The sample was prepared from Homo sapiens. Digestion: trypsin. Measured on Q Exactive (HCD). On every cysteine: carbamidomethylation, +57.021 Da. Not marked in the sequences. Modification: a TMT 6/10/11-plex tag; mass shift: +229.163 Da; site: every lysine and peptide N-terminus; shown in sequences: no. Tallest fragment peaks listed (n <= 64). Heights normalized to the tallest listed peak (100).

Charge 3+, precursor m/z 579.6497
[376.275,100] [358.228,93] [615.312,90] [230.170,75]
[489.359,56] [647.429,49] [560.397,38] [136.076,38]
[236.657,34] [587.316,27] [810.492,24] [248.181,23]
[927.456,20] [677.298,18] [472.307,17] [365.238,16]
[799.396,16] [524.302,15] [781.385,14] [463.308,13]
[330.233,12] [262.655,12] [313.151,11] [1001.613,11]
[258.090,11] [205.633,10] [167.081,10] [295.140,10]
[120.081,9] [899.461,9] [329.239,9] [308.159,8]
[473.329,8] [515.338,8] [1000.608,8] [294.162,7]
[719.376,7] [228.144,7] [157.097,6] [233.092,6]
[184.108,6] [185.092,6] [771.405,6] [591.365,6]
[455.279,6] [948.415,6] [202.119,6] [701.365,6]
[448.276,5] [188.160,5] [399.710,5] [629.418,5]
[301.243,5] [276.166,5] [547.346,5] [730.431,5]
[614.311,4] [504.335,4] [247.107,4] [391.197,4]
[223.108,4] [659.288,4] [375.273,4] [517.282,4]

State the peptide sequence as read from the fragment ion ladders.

Converting the precursor at m/z 579.6497 (3+) to neutral mass gives 1735.927 Da.

Start at 19.018 (water plus a proton) and follow the y series from the C-terminus:
y1 376.275: +357.257 = K(+229.16)
y2 489.359: +113.084 = L/I
y3 560.397: +71.038 = A
y4 647.429: +87.032 = S
y5 810.492: +163.063 = Y
Interval from the last y ion to the full peptide (MH+): 926.44 = an open gap

b ladder from the N-terminus, baseline proton = 1.007:
b1 358.228: +357.221 = Q with the terminal +229.16
b2 455.279: +97.051 = P
b3 615.312: +160.033 = C(+57.02)
b5 799.396: +184.084 = a gap that fits P + S (order open)
b6 927.456: +128.060 = Q

Together the steps give QPC<gap 184.084>QYSALK, with each open stretch written as its mass. Any L could be I.

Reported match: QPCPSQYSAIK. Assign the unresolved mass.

184.084 Da is PS, whose residues add up to 184.085.
Whole peptide: calculated 1735.933 Da, measured 1735.927.

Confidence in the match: 99%
Fragment annotation: 136.076 [imm(Y)], 157.097 [internal-PS-CO], 167.081 [internal-PS-H2O], 185.092 [internal-PS], 230.170 [tag ion], 258.090 [internal-PC], 295.140 [internal-PSQ-H2O], 313.151 [internal-PSQ], 330.233 [a1], 358.228 [b1], 376.275 [y1], 455.279 [b2], 489.359 [y2], 560.397 [y3], 587.316 [a3], 615.312 [b3], 629.418 [y4-H2O], 647.429 [y4], 771.405 [a5], 781.385 [b5-H2O], 799.396 [b5], 810.492 [y5], 899.461 [a6], 927.456 [b6]